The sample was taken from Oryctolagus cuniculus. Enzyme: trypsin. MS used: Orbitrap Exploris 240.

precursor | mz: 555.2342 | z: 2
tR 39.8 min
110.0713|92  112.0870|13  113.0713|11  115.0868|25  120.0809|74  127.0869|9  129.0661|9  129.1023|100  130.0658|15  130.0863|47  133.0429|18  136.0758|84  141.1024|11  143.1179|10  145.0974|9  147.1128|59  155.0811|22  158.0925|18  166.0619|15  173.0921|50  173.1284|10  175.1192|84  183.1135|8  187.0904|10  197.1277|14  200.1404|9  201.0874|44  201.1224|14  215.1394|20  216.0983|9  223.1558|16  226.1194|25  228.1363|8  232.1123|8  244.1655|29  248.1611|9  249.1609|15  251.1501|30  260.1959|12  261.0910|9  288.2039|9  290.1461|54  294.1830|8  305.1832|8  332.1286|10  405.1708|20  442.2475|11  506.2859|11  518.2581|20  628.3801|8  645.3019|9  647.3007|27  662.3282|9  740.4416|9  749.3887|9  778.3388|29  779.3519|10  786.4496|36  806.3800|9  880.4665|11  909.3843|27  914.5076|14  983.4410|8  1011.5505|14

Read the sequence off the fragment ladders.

The neutral mass calculated from the precursor m/z 555.2342 and charge 2+ is 1108.454 Da.

y ions in order from the C-terminus, measured from water plus a proton (19.018):
y1 175.1192: +156.1014 = R
y2 290.1461: +115.0269 = D
y3 405.1708: +115.0247 = possibly D
y4 518.2581: +113.0873 = L/I
y5 647.3007: +129.0426 = E
y6 778.3388: +131.0381 = M
y7 909.3843: +131.0455 = M
Taking the last y ion from MH+ leaves 200.08 = a mass that would fit A + E

Series: b; read from: N-terminus; start: a proton (1.007):
b2 201.0874: +200.0801 = a mass that would fit A + E
b3 332.1286: +131.0412 = M

Result: <200.0801>MMEL<115.0247>DR, incomplete where a mass is shown. Each L may be isoleucine.

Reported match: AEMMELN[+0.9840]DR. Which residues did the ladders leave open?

200.0801 = AE (calculated 200.080)
115.0247 = N[+0.9840] (calculated 115.027)
Peptide mass: 1108.453 Da (calculated).

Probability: 99%
Fragment ions: 112.0870 imm. R-NH3, 158.0925 y1-NH3, 173.0921 a2, 175.1192 y1, 201.0874 b2, 290.1461 y2, 332.1286 b3, 405.1708 y3, 518.2581 y4, 647.3007 y5, 778.3388 y6, 909.3843 y7